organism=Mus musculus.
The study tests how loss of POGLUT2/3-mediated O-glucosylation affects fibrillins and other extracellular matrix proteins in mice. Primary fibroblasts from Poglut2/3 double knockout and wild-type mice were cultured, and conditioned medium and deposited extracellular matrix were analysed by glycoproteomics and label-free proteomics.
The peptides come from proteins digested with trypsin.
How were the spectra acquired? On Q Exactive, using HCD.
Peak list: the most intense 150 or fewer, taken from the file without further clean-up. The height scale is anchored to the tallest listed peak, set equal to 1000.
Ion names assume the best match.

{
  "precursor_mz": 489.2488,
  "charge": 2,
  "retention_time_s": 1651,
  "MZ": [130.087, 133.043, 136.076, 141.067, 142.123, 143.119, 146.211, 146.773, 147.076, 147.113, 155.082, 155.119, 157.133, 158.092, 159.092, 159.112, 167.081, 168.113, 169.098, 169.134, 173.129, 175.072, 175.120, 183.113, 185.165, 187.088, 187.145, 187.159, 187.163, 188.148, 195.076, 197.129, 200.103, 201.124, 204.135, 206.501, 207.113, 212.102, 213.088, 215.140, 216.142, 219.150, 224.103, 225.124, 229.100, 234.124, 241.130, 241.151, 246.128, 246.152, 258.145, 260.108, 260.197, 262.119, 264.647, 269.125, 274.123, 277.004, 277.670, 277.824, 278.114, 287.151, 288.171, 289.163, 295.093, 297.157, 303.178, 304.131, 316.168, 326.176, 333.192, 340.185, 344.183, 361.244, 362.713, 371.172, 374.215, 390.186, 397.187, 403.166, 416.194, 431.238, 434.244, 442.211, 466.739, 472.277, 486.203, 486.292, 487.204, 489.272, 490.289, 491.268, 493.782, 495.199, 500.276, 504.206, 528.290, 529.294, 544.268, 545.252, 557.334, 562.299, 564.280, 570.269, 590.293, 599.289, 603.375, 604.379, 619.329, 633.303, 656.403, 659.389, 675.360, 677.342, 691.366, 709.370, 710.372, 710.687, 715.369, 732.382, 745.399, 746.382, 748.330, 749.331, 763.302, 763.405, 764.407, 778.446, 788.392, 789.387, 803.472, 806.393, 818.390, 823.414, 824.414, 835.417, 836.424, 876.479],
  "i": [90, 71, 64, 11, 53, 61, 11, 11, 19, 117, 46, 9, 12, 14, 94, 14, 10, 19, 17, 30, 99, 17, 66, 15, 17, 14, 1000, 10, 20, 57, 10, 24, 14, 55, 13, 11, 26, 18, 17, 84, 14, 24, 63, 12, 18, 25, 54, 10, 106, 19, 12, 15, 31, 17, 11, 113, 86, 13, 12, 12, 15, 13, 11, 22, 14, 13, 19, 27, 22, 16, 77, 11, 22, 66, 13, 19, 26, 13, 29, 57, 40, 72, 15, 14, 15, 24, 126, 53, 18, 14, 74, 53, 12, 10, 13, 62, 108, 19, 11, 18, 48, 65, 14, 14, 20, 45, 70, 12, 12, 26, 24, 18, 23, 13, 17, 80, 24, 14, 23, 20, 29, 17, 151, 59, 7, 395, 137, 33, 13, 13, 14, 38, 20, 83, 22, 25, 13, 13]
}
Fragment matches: 147.113 is y1 +K; 333.192 is y2 +W; 434.244 is y3 +T; 491.268 is y4 +G; 562.299 is y5 +A; 709.370 is y6 +F; 823.414 is y7 +N; 155.082 is b1 +(cam)-P; 269.125 is b2 +N; 416.194 is b3 +F; 130.087 is y1-NH3; 316.168 is y2-NH3; 691.366 is y6-H2O; 806.393 is y7-NH3; 241.130 is a2; 159.092 is W immonium; 710.372 is y6 isotope; 824.414 is y7 isotope
Best hit: (cam)-PNFAGTWK
How sure: 0.90
Next best: none close
Mass error: +6.5 ppm
Matched intensity: 18%
Cleavages seen: 7 of 7
Neutral mass: 976.483 Da